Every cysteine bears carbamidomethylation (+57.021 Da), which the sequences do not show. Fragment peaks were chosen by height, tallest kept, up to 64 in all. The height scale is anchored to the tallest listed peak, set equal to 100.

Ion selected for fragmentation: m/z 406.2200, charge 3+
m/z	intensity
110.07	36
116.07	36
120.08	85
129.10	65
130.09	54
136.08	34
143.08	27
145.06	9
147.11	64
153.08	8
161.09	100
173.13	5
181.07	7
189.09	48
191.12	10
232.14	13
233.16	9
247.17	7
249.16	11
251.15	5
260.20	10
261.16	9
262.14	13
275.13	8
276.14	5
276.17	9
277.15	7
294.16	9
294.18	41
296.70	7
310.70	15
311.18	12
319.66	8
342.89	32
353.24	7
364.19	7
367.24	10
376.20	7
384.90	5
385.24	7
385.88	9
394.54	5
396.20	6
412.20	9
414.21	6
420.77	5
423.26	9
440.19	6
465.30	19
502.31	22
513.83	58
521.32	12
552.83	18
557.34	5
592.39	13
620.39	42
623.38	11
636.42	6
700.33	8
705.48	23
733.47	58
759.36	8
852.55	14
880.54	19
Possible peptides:
1. (carb)-HLYHSLYLK | 25%
2. none of these | 75%
Explained peaks:
- 110.07: H immonium
- 129.10: y1-18
- 130.09: y1-17
- 136.08: Y immonium
- 147.11: y1
- 153.08: a1
- 181.07: b1
- 260.20: y2
- 294.16: b2
- 423.26: y3
- 623.38: y5

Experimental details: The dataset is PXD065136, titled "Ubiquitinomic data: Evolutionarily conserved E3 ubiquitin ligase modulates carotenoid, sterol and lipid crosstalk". The sample derives from Phaffia rhodozyma. The peptides result from digestion with trypsin. MS instrument: Q Exactive HF-X | fragmentation: HCD.